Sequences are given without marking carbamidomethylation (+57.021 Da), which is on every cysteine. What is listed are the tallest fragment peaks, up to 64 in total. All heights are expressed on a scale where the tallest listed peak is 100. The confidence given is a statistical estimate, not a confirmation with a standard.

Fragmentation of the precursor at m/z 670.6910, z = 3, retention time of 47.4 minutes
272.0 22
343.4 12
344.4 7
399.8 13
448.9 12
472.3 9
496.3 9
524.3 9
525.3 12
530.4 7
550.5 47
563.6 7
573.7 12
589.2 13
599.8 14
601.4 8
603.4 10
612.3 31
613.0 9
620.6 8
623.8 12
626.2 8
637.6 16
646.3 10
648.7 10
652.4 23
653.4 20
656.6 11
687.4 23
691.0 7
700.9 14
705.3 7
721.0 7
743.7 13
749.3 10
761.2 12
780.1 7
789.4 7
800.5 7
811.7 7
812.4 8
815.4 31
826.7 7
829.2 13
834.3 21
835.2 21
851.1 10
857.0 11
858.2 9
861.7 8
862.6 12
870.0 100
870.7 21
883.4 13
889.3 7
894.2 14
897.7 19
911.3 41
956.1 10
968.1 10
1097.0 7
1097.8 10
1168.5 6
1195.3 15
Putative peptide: AQVLLSEAVGQVQSQEAPR - 99%
Calculated monoisotopic mass: 2009.0542 Da | Mass error: -1.5 ppm | Bond coverage: 9 of 18 | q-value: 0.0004 | From protein: Separin (Espl1, P60330) | Location: 1865-1883 | Species: Mus musculus | Order not fixed by the main ion series: A1-L5, E7-A8, G10-V12, S14-Q15, P18-R19
Annotation:
272.0 y(2) +PR
472.3 y(4) +EA
687.4 y(6) +SQ
815.4 y(7) +Q
550.5 y(10)²⁺ +GQV
599.8 y(11)²⁺ +V
743.7 y(14)²⁺ +SEA
525.3 b(5)
612.3 b(6) +S
812.4 b(8) +EA
911.3 b(9) +V
834.3 b(16)²⁺
870.0 b(17)²⁺ +A
626.2 y(12)-H2O²⁺
691.0 y(13)-H2O²⁺

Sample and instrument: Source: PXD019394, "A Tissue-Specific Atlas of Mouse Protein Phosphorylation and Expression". The sample was obtained from Mus musculus. The peptides result from digestion with trypsin. For these measurements the instrument was LTQ Orbitrap and fragmentation was done by CID. Fragment m/z values are accurate only to about 0.5.